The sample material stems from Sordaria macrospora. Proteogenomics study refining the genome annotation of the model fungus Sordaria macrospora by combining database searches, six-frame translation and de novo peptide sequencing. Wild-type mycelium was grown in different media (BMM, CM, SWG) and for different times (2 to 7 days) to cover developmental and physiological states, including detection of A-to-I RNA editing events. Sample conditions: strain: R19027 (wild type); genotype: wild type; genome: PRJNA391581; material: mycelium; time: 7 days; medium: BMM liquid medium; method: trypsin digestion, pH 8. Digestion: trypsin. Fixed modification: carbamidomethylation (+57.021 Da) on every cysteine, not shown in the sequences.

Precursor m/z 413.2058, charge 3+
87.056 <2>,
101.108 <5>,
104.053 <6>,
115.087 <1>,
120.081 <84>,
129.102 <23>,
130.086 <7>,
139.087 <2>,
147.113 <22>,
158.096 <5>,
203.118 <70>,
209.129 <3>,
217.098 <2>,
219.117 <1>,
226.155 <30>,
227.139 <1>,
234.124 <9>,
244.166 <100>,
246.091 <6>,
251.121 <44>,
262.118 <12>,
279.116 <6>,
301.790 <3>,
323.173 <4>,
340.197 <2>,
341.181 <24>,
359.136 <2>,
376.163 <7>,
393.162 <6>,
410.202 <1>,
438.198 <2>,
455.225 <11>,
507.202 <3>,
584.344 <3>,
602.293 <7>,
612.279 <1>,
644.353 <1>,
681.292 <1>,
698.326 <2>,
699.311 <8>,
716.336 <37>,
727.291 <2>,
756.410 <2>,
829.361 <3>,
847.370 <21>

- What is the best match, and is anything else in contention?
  {"FMNFNPKDPK": "99%"}

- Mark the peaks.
  87.06 is immonium N, 101.11 is immonium K, 104.05 is immonium M, 120.08 is immonium F, 129.10 is y1-H2O+, 130.09 is y1-NH3+, 147.11 is y1+, 226.16 is y2-H2O+, 227.14 is y2-NH3+, 234.12 is int NF-CO, 244.17 is y2+, 246.09 is int MN, 251.12 is a2+, 262.12 is int NF, 279.12 is b2+, 340.20 is int NPK, 341.18 is y3-H2O+, 376.16 is int NFN, 393.16 is b3+, 455.23 is int NPKD, 507.20 is int MNFN, 584.34 is y5+

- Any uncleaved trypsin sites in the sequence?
  The count is 1, after K7.

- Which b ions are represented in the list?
  b2 and b3.

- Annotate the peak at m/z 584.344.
  The signal at m/z 584.344 is annotated y5+: the last 5 residues (PKDPK), charge 1+.

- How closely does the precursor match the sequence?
  Expected m/z 413.2060; deviation -0.5 ppm.